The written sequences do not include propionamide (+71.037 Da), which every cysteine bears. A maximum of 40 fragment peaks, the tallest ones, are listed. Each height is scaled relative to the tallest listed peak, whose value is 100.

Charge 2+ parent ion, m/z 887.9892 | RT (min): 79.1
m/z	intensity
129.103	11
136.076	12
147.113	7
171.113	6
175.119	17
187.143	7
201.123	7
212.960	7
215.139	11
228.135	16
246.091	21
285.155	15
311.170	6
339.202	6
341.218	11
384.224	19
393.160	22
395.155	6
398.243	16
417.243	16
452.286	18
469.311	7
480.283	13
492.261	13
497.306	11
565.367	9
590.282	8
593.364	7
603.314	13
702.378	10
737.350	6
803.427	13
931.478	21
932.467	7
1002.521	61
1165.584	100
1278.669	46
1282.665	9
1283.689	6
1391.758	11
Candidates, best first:
1. VGLNLLYAQTVADIER 99%
PTMs: none
Formula: C79H131N21O25
Monoisotopic mass: 1773.9625 Da
Matched intensity: 73%
Bond coverage: 10 of 15
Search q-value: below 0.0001
Source protein: Sorting nexin-17 (SNX17, Q5EA77)
Position in protein: 219-234
Species: Bos taurus
Neutral mass: 1773.964 Da
Order taken from the database: V1-N4, A12-D13, I14-E15
Fragment annotation: y1 at 175.119, y3 at 417.243, y5 at 603.314, y6 at 702.378, y7 at 803.427, y8 at 931.478, y9 at 1002.521, y10 at 1165.584, y11 at 1278.669, y12 at 1391.758, b4 at 384.224, b5 at 497.306, b5-NH3 at 480.283, b6-NH3 at 593.364, a2 at 129.103, a5 at 469.311, internal GL at 171.113, internal TV at 201.123, internal LN at 228.135, internal GLN at 285.155, internal LNL at 341.218, internal GLNL at 398.243, Y immonium at 136.076

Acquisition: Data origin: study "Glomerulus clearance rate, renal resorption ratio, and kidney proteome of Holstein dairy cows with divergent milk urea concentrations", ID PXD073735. Organism: Bos taurus. The sample: strain: German Holstein; material: kidney cortex and medulla; medium: total mixed ration, 15% crude protein. Proteolysis: trypsin. MS/MS acquired on Q Exactive HF.